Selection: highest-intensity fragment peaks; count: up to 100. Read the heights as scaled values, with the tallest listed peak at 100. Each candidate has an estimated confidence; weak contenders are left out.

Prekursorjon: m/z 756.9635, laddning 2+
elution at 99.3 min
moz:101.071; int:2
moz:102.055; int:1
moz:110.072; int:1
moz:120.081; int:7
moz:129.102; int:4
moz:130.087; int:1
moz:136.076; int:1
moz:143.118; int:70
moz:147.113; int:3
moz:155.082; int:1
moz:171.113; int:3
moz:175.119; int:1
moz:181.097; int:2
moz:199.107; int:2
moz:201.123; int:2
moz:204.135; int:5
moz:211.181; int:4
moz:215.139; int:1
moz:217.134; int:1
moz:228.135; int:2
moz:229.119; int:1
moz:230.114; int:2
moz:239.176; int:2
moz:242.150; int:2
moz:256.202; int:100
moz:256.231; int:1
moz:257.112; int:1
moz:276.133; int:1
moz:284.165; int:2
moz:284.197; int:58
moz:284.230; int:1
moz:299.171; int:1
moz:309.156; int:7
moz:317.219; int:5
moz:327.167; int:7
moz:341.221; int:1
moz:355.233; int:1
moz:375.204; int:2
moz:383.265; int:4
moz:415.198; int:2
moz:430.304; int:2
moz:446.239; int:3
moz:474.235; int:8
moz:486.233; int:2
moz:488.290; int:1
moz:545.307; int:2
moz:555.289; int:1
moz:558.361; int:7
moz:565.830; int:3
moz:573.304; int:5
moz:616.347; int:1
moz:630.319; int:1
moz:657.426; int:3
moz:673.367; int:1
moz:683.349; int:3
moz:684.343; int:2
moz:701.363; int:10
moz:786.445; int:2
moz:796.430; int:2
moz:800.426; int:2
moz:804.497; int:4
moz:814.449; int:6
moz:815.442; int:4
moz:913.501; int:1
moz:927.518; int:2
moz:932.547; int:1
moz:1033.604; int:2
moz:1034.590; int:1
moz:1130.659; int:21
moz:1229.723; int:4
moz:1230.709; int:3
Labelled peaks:
* 147.113 = y1 +K
* 204.135 = y2 +G
* 317.219 = y3 +I
* 430.304 = y4 +I
* 558.361 = y6 +GA
* 657.426 = y7 +V
* 804.497 = y8 +F
* 932.547 = y9 +Q
* 1033.604 = y10 +T
* 1130.659 = y11 +P
* 565.830 = y11++
* 1229.723 = y12 +V
* 171.113 = b1 +[+57.0215]-L
* 284.197 = b2 +L
* 383.265 = b3 +V
* 129.102 = y1-H2O
* 130.087 = y1-NH3
* 143.118 = a1
* 256.202 = a2
* 181.097 = internal PT-H2O
* 199.107 = internal PT
* 228.135 = internal VGA
* 230.114 = internal TQ
* 242.150 = internal GAI
* 276.133 = internal QF
* 309.156 = internal PTQ-H2O
* 327.167 = internal PTQ
* 341.221 = internal VGAI
* 355.233 = internal GAII
* 375.204 = internal QFV
* 474.235 = internal PTQF
* 573.304 = internal PTQFV
* 101.071 = imm(Q)
* 120.081 = imm(F)
Likeliest peptide: [+57.0215]-LLVPTQFVGAIIGK
Probability correct: 0.55
Could also be: [+57.0215]-ILVPTQFVGAIIGK (0.35)
Leucine and isoleucine cannot be told apart here.
Precursor neutral mass: 1511.912 Da

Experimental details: Species in the dataset: Escherichia coli and Homo sapiens. Sample conditions: strain: HEK-293; material: cells; method: Q Exactive, data-dependent HCD, unlabeled. The digesting enzyme was trypsin. Fragmentation = HCD.